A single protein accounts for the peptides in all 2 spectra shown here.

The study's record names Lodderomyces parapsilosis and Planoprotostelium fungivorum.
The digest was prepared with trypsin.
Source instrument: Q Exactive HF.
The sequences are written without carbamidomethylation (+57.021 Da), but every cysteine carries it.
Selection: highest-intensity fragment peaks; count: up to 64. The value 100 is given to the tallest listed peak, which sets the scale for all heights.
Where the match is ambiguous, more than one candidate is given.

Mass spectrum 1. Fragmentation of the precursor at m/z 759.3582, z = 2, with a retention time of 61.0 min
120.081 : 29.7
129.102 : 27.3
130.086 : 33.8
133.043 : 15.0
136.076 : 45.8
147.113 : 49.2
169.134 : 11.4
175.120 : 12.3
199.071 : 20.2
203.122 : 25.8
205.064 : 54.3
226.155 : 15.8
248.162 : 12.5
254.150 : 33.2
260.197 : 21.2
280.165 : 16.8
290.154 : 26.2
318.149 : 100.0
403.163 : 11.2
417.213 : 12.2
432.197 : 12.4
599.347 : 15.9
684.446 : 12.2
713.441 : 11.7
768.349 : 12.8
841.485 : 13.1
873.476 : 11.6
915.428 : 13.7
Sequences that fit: {"M[+15.9949]GLVWFGNDAYTK": "high, 99%"}
Annotated peaks:
b(3)	318.149
b(2)	205.064
y(1)	147.113
imm(Y)	136.076
y(1)-NH3	130.086
b(3)-CH4SO	254.150
imm(F)	120.081
y(1)-H2O	129.102
a(3)	290.154
y(8)	915.428
y(7)	768.349
y(2)	248.162
b(4)	417.213

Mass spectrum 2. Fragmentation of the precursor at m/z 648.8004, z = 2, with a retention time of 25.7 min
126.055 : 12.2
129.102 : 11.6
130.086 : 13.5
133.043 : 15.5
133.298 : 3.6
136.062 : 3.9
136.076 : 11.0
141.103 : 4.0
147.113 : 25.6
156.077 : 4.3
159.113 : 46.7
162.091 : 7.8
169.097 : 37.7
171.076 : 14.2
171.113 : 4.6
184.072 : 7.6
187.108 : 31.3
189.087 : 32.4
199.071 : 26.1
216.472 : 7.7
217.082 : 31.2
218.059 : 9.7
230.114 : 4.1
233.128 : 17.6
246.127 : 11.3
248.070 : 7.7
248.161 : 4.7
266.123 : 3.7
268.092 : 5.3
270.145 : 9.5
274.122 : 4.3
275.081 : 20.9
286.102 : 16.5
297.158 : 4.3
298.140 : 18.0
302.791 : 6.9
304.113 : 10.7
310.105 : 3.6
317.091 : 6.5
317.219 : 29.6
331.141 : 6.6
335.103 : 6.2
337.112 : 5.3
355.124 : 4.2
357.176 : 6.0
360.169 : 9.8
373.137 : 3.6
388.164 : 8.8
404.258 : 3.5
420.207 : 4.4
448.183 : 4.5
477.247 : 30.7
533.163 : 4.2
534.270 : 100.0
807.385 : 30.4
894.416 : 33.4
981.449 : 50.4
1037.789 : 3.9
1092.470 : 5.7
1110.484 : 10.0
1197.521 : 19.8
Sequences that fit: {"VSESSCIGCGIK": "high, 99%"}
Annotated peaks:
y(5)	534.270
y(9)	981.449
a(2)	159.113
b(2)-H2O	169.097
y(8)	894.416
internal SE-CO	189.087
b(2)	187.108
internal SE	217.082
y(4)	477.247
y(7)	807.385
y(3)	317.219
internal SE-H2O	199.071
y(1)	147.113
internal GCG	275.081
y(11)	1197.521
b(3)-H2O	298.140
internal SES-H2O	286.102
imm(C(cam))	133.043
y(1)-NH3	130.086
y(1)-H2O	129.102
internal CI-CO	246.127
internal SES	304.113
y(10)	1110.484
internal GC	218.059
internal IGCG	388.164
internal SC	248.070
internal CIG	331.141
internal SSC-H2O	317.091
internal SSC	335.103
internal IG	171.113
internal SSCI	448.183
internal CI	274.122

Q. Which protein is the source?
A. VWFA domain-containing protein (PROFUN_06232, A0A2P6NE45, Planoprotostelium fungivorum).

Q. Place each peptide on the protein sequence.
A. MGLVWFGNDAYTK (259-271), VSESSCIGCGIK (300-311).

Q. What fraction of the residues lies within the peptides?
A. Residues covered: 25; residues in the protein: 825; coverage: 3%.